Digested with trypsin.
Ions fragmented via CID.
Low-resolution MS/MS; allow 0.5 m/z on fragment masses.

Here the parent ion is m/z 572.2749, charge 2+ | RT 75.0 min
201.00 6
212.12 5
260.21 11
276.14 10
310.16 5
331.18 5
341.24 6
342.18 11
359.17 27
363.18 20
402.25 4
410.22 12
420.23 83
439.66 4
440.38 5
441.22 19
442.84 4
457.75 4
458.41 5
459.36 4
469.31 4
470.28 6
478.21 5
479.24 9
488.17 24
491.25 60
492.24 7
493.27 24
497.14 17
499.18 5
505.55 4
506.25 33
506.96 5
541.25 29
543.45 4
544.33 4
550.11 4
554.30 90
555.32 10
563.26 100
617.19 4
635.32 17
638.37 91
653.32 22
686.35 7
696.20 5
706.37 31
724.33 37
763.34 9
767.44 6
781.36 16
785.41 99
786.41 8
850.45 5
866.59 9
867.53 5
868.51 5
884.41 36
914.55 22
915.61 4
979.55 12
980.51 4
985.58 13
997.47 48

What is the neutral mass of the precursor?
1142.535 Da; that is (m/z − 1.00728) times 2.

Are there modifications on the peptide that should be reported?
No reportable modification.

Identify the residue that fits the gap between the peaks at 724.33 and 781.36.
gap=57.03; residue=glycine (G); residue mass=57.02

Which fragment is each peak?
563.26 is prec-H2O++; 785.41 is y7; 638.37 is y6; 420.23 is y4; 491.25 is y5; 724.33 is b7; 506.25 is b5; 706.37 is b7-H2O; 359.17 is b4; 493.27 is y9++; 488.17 is b5-H2O; 914.55 is y8; 653.32 is b6; 363.18 is y3; 635.32 is b6-H2O; 781.36 is b8; 985.58 is y9; 342.18 is b4-NH3; 276.14 is y2; 763.34 is b8-H2O; 786.41 is y7 isotope; 492.24 is y5 isotope; 341.24 is b4-H2O; 767.44 is y7-H2O; 850.45 is b9-H2O; 331.18 is a4; 212.12 is b3-H2O; 478.21 is a5; 457.75 is y8++; 915.61 is y8 isotope; 402.25 is y4-H2O

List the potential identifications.
GTAEFFAGSTR [firm, 99%]

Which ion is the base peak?
Ion prec-H2O++ is the peak at m/z 563.26: the whole peptide after loss of water.

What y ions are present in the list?
y2, y3, y4, y5, y6, y7, y8 and y9.